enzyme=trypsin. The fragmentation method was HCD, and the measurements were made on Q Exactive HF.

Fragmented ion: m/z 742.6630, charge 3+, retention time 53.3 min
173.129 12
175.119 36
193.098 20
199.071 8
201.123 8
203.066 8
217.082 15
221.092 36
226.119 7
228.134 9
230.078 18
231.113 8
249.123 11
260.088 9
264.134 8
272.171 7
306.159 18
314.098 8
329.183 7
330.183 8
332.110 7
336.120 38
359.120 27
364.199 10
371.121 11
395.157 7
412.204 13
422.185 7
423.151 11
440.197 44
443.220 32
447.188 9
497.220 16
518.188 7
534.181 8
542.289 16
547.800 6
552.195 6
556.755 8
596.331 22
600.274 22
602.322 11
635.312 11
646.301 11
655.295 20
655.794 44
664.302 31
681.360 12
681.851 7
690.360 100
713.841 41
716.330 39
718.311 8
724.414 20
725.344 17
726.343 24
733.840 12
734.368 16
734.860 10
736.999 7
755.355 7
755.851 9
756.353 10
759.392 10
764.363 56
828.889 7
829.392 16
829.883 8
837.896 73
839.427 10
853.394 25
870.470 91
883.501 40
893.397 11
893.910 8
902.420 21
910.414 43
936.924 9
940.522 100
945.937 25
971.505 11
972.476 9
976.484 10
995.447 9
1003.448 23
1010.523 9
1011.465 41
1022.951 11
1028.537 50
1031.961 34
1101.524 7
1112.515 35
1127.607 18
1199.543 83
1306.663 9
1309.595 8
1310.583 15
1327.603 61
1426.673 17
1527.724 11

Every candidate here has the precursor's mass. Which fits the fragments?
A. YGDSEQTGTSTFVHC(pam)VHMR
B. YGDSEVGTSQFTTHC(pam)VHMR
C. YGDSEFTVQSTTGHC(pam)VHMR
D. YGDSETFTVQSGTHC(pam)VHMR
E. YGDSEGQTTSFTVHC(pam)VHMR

Answer: C (YGDSEFTVQSTTGHC(pam)VHMR). Ion matches (b and y): 15 for A, 15 for B, 27 for C, 18 for D and 15 for E.

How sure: 0.90
Explained peaks: y10 at 1199.543 | y14^2+ at 837.896 | y11 at 1327.603 | y13^2+ at 764.363 | y11-NH3^2+ at 655.794 | y7 at 910.414 | y8 at 1011.465 | y12^2+ at 713.841 | y5 at 716.330 | b3 at 336.120 | b2 at 221.092 | y1 at 175.119 | y9 at 1112.515 | y18^2+ at 1031.961 | y3 at 443.220 | y11^2+ at 664.302 | y6 at 853.394 | y16^2+ at 945.937 | y17^2+ at 1003.448 | y10^2+ at 600.274 | y15^2+ at 902.420 | a2 at 193.098 | y11-H2O^2+ at 655.295 | y2 at 306.159 | y12 at 1426.673 | y14-NH3^2+ at 829.392 | y4 at 542.289 | internal SE at 217.082 | y11-NH3 at 1310.583 | internal TV-CO at 173.129 | internal FT at 249.123 | y13 at 1527.724 | b4 at 423.151 | y18-H2O^2+ at 1022.951 | y7-NH3 at 893.397 | y13-NH3^2+ isotope at 756.353 | y13-NH3^2+ at 755.851 | internal GDS at 260.088 | y16-H2O^2+ at 936.924 | internal VQ at 228.134 | internal TV at 201.123 | y15-NH3^2+ at 893.910 | b5-H2O at 534.181 | y11-H2O at 1309.595 | internal SE-H2O at 199.071 | y9^2+ at 556.755 | internal FT-H2O at 231.113 | internal DS at 203.066 | internal DSE-H2O at 314.098 | y14-H2O^2+ at 828.889 | a4 at 395.157 | y13-H2O^2+ at 755.355 | internal TVQ at 329.183 | internal DSE at 332.110 | b5 at 552.195